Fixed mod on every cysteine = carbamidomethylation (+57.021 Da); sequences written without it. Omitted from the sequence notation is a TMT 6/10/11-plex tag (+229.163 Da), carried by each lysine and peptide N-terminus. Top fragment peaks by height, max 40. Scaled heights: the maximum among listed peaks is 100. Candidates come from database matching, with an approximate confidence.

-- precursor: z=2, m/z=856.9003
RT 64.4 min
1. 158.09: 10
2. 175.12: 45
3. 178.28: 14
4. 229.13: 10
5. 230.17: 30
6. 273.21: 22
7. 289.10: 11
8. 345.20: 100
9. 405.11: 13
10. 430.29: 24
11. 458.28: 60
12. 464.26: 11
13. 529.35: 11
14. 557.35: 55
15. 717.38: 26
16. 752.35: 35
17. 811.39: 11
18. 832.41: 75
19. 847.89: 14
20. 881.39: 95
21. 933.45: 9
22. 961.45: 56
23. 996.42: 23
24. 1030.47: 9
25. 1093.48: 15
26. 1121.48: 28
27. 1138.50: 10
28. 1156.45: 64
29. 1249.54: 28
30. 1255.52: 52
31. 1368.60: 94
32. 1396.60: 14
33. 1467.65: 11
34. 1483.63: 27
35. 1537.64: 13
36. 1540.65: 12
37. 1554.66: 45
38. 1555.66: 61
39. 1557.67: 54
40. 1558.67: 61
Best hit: DLVCDECQFAAR
ID confidence: 99%
Close rivals: n/a
PTMs: only the fixed ones; Monoisotopic mass: 1711.7861 Da; Error: -0.0 ppm; Backbone bonds with an ion: 11 of 11; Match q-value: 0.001; Order not fixed by the main ion series: none
Fragment assignments:
ion	m/z
y1-NH3	158.09
y1	175.12
y2-NH3	229.13
intact tag	230.17
internal CQ	289.10
b1	345.20
internal CDE	405.11
a2	430.29
b2	458.28
y4	464.26
a3	529.35
b3	557.35
b4	717.38
y6	752.35
b5	832.41
p-H2O^2	847.89
y7	881.39
a6	933.45
b6	961.45
y8	996.42
a7	1093.48
b7	1121.48
y9	1156.45
b8	1249.54
y10	1255.52
y11	1368.60
b9	1396.60
b10	1467.65

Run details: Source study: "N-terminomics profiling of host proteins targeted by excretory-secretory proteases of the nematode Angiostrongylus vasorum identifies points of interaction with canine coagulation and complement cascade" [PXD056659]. Organisms in this study: Canis lupus familiaris and Angiostrongylus vasorum. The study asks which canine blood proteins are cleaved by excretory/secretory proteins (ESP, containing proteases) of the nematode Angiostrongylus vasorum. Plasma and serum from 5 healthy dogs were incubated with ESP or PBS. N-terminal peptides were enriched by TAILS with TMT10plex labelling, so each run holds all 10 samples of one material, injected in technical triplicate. Sample conditions: material: serum; health: healthy; tmt channels: Angiostrongylus vasorum ESP-treated and PBS control, 5 dogs each; extract: post-polymer N-terminal peptides (TAILS). Proteins were proteolysed with trypsin. Fragmentation by HCD; spectra measured on Orbitrap Fusion Lumos.